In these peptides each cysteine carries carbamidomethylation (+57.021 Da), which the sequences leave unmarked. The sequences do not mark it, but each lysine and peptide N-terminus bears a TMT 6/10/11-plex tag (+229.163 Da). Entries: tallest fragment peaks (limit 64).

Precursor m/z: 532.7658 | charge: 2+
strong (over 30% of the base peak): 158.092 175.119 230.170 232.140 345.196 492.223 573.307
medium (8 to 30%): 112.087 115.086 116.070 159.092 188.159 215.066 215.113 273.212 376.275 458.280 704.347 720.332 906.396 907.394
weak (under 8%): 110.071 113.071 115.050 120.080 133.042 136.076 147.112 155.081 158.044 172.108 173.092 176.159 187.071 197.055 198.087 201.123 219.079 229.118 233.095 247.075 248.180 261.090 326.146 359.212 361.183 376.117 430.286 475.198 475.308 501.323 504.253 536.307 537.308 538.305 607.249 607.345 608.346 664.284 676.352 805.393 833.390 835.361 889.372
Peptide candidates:
  DLDMEGR (confident, 99%)
Modifications: only the fixed ones
Precursor error: -0.0 ppm
Share of listed intensity explained: 70%
Backbone bonds with an ion: 6 of 6
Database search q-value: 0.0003
Species: Homo sapiens
Interpreted peaks:
112.087  imm. R-17
158.092  y(1)-17
175.119  y(1)
187.071  int. EG
201.123  int. LD-28
215.113  y(2)-17
219.079  int. DM-28
229.118  int. LD
230.170  cleaved tag
232.140  y(2)
233.095  int. ME-28
247.075  int. DM
261.090  int. ME
345.196  b(1)
361.183  y(3)
376.117  int. DME
430.286  a(2)
458.280  b(2)
475.198  y(4)-17
492.223  y(4)
573.307  b(3)
607.249  y(5)
676.352  a(4)
704.347  b(4)
720.332  y(6)
805.393  a(5)
833.390  b(5)

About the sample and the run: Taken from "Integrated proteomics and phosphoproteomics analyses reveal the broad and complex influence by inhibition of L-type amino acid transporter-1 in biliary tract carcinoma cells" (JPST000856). Derived from Homo sapiens. Recorded for this sample: strain: KKU-100; material: biliary tract cancer cells; extract: whole proteome. Enzyme used for proteolysis: trypsin. The mass spectrometer used for acquisition was Q Exactive.